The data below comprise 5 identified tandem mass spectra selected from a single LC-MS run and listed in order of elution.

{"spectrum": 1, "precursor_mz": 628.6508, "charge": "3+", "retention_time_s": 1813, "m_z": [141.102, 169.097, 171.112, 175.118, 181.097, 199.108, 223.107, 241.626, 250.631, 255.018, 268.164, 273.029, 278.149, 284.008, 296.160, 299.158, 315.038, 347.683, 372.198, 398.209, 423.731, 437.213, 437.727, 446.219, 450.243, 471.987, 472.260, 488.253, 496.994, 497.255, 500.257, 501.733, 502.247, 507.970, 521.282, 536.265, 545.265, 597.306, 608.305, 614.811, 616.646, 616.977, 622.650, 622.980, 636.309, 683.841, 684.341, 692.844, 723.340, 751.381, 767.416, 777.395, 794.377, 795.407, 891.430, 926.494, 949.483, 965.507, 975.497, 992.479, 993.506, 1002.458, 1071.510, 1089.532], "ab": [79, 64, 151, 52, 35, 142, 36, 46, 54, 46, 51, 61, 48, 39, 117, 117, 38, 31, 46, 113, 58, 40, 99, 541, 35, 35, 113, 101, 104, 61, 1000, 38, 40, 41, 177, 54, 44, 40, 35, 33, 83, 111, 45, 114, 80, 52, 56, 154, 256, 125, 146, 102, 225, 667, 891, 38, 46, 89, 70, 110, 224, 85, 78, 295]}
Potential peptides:
#1 RGASQPPTPTPASDAFQR: 0.99
Mods: none
Elemental formula: C80H126N26O27
Intensity explained: 84%
Organism: Homo sapiens
Stretches of unproven order: R1-S4, F16-Q17
Fragment annotation: 175.118 = y(1), 450.243 = y(3), 521.282 = y(4), 636.309 = y(5), 723.340 = y(6), 794.377 = y(7), 891.430 = y(8), 446.219 = y(8)(2+), 992.479 = y(9), 1089.532 = y(10), 545.265 = y(10)(2+), 692.844 = y(13)(2+), 372.198 = b(4), 500.257 = b(5), 250.631 = b(5)(2+), 597.306 = b(6), 299.158 = b(6)(2+), 347.683 = b(7)(2+), 795.407 = b(8), 398.209 = b(8)(2+), 993.506 = b(10), 497.255 = b(10)(2+), 437.213 = y(8)-18(2+), 1071.510 = y(10)-18, 536.265 = y(10)-18(2+), 683.841 = y(13)-18(2+), 241.626 = b(5)-18(2+), 777.395 = b(8)-18, 437.727 = b(9)-18(2+), 975.497 = b(10)-18, 488.253 = b(10)-18(2+), 472.260 = a(5), 767.416 = a(8), 622.650 = precursor-18(3+), 141.102 = int PA-28, 169.097 = int PA, 171.112 = int PT-28, 181.097 = int PT-18, 199.108 = int PT, 278.149 = int PPT-18, 296.160 = int PPT, 684.341 = y(13)-18(2+) isotope

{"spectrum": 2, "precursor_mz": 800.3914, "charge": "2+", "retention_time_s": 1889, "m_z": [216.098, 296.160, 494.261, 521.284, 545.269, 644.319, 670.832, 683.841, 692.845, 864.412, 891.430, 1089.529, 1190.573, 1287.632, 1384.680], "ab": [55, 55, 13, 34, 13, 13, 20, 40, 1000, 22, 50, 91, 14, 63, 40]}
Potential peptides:
#1 SQPPTPTPASDAFQR: 0.90
Mods: none
Elemental formula: C69H106N20O24
Intensity explained: 97%
Organism: Homo sapiens
Stretches of unproven order: S1-Q2, P6-T7, P8-D11, A12-R15
Fragment annotation: 521.284 = y(4), 891.430 = y(8), 1089.529 = y(10), 545.269 = y(10)(2+), 1190.573 = y(11), 1287.632 = y(12), 644.319 = y(12)(2+), 1384.680 = y(13), 692.845 = y(13)(2+), 216.098 = b(2), 683.841 = y(13)-18(2+), 296.160 = int PPT, 494.261 = int PPTPT

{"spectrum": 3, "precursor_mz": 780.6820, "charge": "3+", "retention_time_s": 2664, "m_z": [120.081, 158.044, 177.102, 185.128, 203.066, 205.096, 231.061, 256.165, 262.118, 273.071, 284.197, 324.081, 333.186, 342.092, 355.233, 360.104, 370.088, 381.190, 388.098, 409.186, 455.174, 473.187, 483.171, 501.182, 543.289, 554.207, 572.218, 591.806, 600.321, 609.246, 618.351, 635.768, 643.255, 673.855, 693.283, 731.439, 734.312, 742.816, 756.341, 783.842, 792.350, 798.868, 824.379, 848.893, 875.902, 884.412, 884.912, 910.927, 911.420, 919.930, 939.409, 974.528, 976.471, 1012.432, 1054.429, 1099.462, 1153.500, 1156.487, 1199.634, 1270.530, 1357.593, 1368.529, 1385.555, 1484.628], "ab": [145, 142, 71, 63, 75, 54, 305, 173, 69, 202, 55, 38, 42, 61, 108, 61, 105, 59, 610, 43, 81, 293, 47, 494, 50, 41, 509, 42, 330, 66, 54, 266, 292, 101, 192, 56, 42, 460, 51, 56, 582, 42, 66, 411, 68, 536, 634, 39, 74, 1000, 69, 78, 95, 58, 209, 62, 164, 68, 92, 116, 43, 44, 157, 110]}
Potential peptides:
#1 [+42.0106]-DDDIAALVVDNGSGMC[+57.0215]KAGFAGD: 0.90
Mods: acetylation on the N-terminus and carbamidomethylation on C16
Elemental formula: C96H150N26O38S2
Intensity explained: 33%
Organism: Homo sapiens
Stretches of unproven order: V8-D23
Fragment annotation: 158.044 = b(1), 273.071 = b(2), 388.098 = b(3), 501.182 = b(4), 572.218 = b(5), 643.255 = b(6), 756.341 = b(7), 1368.529 = y(14)-18, 783.842 = y(16)-18(2+), 875.902 = y(18)-18(2+), 911.420 = y(19)-18(2+), 370.088 = b(3)-18, 483.171 = b(4)-18, 554.207 = b(5)-18, 360.104 = a(3), 473.187 = a(4), 256.165 = int IAA, 284.197 = int ALV, 355.233 = int AALV, 120.081 = imm(F)
Likely interfering peptide: VDFPQDQLTALTGR [z=2] - 333.186 = y(3), 618.351 = y(6), 731.439 = y(7), 974.528 = y(9), 1199.634 = y(11)

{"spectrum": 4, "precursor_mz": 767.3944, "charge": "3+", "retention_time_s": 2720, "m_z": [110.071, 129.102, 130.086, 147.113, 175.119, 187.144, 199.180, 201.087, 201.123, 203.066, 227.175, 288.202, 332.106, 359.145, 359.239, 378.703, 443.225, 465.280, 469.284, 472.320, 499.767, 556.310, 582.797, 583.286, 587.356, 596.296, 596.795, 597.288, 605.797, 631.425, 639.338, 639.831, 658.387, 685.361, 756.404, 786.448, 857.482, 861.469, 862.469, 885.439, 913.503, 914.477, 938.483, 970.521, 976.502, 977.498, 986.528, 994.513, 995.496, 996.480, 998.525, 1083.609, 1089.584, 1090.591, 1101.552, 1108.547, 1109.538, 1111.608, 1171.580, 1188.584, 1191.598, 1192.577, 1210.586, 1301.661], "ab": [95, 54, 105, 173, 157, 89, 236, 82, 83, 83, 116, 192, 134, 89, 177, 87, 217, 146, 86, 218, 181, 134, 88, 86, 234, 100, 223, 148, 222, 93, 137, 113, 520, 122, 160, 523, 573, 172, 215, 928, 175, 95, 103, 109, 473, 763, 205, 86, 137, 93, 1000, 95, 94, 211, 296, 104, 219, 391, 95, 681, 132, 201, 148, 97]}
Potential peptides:
#1 RIAQSEAELISDEAQADLALR via the M+1 peak: 0.90
Mods: none
Elemental formula: C96H163N29O36
Intensity explained: 58%
Organism: Homo sapiens
Stretches of unproven order: R1-Q4, S5-E6
Fragment annotation: 175.119 = y(1), 288.202 = y(2), 359.239 = y(3), 472.320 = y(4), 587.356 = y(5), 658.387 = y(6), 786.448 = y(7), 857.482 = y(8), 986.528 = y(9), 1101.552 = y(10), 1188.584 = y(11), 1301.661 = y(12), 469.284 = b(4), 685.361 = b(6), 756.404 = b(7), 378.703 = b(7)(2+), 885.439 = b(8), 443.225 = b(8)(2+), 998.525 = b(9), 499.767 = b(9)(2+), 1111.608 = b(10), 1083.609 = a(10), 199.180 = int LI-28, 201.087 = int EA, 201.123 = int IS, 203.066 = int SD, 227.175 = int LI, 332.106 = int SDE

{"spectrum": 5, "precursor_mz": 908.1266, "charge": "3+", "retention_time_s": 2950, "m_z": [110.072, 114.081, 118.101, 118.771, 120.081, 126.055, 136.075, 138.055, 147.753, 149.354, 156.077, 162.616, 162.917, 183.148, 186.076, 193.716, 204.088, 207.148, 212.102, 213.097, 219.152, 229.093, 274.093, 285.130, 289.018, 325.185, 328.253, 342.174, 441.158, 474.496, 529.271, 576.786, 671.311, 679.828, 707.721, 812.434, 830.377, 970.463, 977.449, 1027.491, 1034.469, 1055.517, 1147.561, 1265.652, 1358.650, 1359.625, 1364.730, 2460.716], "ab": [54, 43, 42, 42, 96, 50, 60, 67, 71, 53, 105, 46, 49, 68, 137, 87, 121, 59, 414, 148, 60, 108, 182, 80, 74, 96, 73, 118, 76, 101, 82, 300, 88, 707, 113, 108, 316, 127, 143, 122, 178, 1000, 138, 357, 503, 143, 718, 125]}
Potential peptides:
#1 FVDVIHTDGAPIVPNLGFGM[+15.9949]SQVVGH: 0.90
Mods: oxidation on M20
Elemental formula: C123H188N32O36S
Intensity explained: 69%
Organism: Homo sapiens
Stretches of unproven order: F1-T7, D8-A10, P14-N15, G19-V24
Fragment annotation: 156.077 = y(1), 213.097 = y(2), 830.377 = y(8), 977.449 = y(9), 1034.469 = y(10), 1147.561 = y(11), 1358.650 = y(13), 679.828 = y(13)(2+), 812.434 = b(7), 1055.517 = b(10), 576.786 = b(11)(2+), 1265.652 = b(12), 1364.730 = b(13), 671.311 = y(13)-17(2+), 219.152 = a(2), 212.102 = int PN, 325.185 = int PNL, 110.072 = imm(H), 120.081 = imm(F)

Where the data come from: The material is from Homo sapiens. The peptide ions were fragmented by HCD.